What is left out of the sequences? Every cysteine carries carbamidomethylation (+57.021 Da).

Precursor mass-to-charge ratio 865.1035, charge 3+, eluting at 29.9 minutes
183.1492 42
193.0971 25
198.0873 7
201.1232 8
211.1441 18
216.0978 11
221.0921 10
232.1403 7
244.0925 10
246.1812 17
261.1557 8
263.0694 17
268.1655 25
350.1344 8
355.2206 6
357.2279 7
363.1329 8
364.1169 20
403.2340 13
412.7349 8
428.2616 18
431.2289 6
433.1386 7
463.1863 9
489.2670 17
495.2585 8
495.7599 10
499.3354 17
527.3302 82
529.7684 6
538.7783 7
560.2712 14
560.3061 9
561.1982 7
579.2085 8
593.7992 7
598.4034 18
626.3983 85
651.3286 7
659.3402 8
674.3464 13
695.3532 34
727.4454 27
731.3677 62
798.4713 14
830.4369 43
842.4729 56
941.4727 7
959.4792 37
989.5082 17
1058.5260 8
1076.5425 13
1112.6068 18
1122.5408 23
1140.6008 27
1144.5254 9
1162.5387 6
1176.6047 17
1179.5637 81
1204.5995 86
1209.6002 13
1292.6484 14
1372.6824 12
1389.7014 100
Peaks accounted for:
mz,ion
183.1492,int(PL-CO)
193.0971,int(GY-CO)
198.0873,int(SQ-H2O)
201.1232,int(TV)
211.1441,int(PL)
216.0978,int(SQ)
221.0921,int(GY)
244.0925,int(NE)
246.1812,y2+
263.0694,int(DM(ox))
268.1655,int(PLG)
350.1344,int(GYE)
355.2206,b7-H2O++
357.2279,b3+
363.1329,int(M(ox)SQ)
364.1169,int(TDM(ox))
412.7349,b8-H2O++
428.2616,b4+
431.2289,int(PLGY)
463.1863,int(VTDM(ox))
489.2670,y4+
495.2585,b9++
495.7599,b9++ 13C
499.3354,a5+
527.3302,b5+
529.7684,b10-H2O++
538.7783,b10++
560.2712,int(PLGYE)
560.3061,y5+
593.7992,b11-H2O++
598.4034,a6+
626.3983,b6+
651.3286,b12++
659.3402,int(PLGYEV)
674.3464,y6+
695.3532,y13++
727.4454,b7+
731.3677,y7+
830.4369,y8+
842.4729,b8+
941.4727,y9-H2O+
959.4792,y9+
989.5082,b9+
1058.5260,b10-H2O+
1076.5425,b10+
1122.5408,y10+
1140.6008,b11-CH4SO+
1162.5387,y11-NH3+
1176.6047,a11+
1179.5637,y11+
1204.5995,b11+
1292.6484,y12+
1372.6824,y13-NH3+
1389.7014,y13+
Top candidate: RTVAVVTDM(ox)SQPLGYEVGNANEVK, 0.99
Error: +1.3 ppm
Intensity explained: 93%
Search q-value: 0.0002
Protein: Pyrimidine-nucleoside phosphorylase (Cthe_0678, A3DD84)
Location: 231-254
Organism: Acetivibrio thermocellus
Precursor neutral mass: 2592.289 Da

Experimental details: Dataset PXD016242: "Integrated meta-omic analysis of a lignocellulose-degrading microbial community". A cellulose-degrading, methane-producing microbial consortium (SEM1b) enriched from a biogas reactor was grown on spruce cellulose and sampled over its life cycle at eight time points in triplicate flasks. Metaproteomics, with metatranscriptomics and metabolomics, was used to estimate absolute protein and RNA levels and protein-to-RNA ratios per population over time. Sample details: organism: SEM1b microbial consortium (Ruminiclostridium thermocellum, Coprothermobacter proteolyticus, Methanothermobacter thermautotrophicus and others); material: cells from culture; medium: spruce cellulose medium; time: 23 h. The digestion used trypsin. Instrument: Q Exactive; fragmentation: HCD.